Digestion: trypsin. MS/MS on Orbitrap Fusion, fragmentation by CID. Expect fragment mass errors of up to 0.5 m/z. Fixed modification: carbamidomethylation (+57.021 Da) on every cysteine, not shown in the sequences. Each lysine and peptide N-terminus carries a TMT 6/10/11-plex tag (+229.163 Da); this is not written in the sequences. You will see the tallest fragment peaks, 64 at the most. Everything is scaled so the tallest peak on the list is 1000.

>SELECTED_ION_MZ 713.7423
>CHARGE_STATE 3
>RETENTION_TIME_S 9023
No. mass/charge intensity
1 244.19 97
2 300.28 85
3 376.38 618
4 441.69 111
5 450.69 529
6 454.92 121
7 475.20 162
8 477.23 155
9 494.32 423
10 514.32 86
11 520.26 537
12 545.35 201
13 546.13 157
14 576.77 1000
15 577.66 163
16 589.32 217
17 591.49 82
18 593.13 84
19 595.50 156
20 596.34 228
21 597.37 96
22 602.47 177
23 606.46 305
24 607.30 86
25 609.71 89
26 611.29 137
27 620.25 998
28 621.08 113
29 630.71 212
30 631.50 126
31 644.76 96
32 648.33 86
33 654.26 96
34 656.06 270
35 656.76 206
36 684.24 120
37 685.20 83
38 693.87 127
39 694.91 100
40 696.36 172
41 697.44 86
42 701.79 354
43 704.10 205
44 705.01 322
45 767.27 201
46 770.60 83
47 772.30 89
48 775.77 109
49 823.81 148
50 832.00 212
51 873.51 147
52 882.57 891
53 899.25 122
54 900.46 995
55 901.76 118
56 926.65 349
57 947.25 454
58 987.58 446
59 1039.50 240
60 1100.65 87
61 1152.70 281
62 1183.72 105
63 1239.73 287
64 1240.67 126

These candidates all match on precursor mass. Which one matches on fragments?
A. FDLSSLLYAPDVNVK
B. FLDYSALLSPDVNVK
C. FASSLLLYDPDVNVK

Pick B, FLDYSALLSPDVNVK.

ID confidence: very high
Peak annotations: 376.38 y1, 475.20 y2, 589.32 y3, 900.46 y6, 987.58 y7, 494.32 y7²⁺, 1100.65 y8, 926.65 b6, 1039.50 b7, 520.26 b7²⁺, 1152.70 b8, 576.77 b8²⁺, 1239.73 b9, 620.25 b9²⁺, 1240.67 b9 iso1